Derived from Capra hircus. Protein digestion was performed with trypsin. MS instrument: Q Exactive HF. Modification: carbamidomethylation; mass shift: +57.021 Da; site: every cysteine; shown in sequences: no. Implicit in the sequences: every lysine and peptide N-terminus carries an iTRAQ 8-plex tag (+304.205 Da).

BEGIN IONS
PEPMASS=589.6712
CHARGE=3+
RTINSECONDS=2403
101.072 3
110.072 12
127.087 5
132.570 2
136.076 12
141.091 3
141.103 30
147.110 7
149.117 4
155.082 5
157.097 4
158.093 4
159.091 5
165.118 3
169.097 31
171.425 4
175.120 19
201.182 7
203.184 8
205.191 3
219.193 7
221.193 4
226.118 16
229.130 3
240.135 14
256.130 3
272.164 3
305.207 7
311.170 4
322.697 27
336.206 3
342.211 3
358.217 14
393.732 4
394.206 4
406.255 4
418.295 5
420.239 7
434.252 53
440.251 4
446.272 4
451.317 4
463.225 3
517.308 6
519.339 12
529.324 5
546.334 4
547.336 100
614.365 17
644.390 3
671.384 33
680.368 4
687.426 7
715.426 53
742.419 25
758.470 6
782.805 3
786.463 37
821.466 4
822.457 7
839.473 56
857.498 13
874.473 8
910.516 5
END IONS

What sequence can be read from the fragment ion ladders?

Precursor (3+) at m/z 589.6712: neutral mass 1765.992 Da.

The y ions, taken from the C-terminus, build up from water plus a proton (19.018):
y1 175.120: +156.102 = R
y? 446.272: +271.152 = a gap, not read here
y? 517.308: +71.036 = A
y? 614.365: +97.057 = P
y? 671.384: +57.019 = G
y? 742.419: +71.035 = A
y? 839.473: +97.054 = P
y? 910.516: +71.043 = A
From the last y ion to the whole peptide (MH+): 856.48 = a gap, not read here

Reading from the N-terminal end, the b series starts at a proton (1.007):
b1 434.252: +433.245 = E with the terminal +304.21
b2 547.336: +113.084 = L/I
b3 644.390: +97.054 = P
b4 715.426: +71.036 = A
b5 786.463: +71.037 = A
b6 857.498: +71.035 = A

Combined: ELPAAAAPAGPA[271.152]R. These steps give only the mass of each gap. L stands for leucine or isoleucine, which have the same mass.

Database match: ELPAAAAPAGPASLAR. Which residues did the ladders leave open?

SLA weighs 271.153, for the gap of 271.152.
Whole peptide: calculated 1765.999 Da, measured 1765.992.

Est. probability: 99%
What each peak is: int(GP-CO) at 127.087, int(PA-CO) at 141.103, int(GP) at 155.082, y1-NH3 at 158.093, int(PA) at 169.097, y1 at 175.120, int(PAG) at 226.118, y2-NH3 at 229.130, int(PAA) at 240.135, int(PAS) at 256.130, int(PAAA) at 311.170, y3-NH3 at 342.211, int(PAGPA) at 394.206, a1 at 406.255, y9 2+ at 420.239, b1 at 434.252, int(PASLA) at 440.251, y4 at 446.272, y5 at 517.308, a2 at 519.339, b2-H2O at 529.324, b2 at 547.336, y6 at 614.365, b3 at 644.390, y7 at 671.384, b4 at 715.426, y8 at 742.419, a5 at 758.470, b5 at 786.463, y9-H2O at 821.466, y9-NH3 at 822.457, y9 at 839.473, b6 at 857.498, y10 at 910.516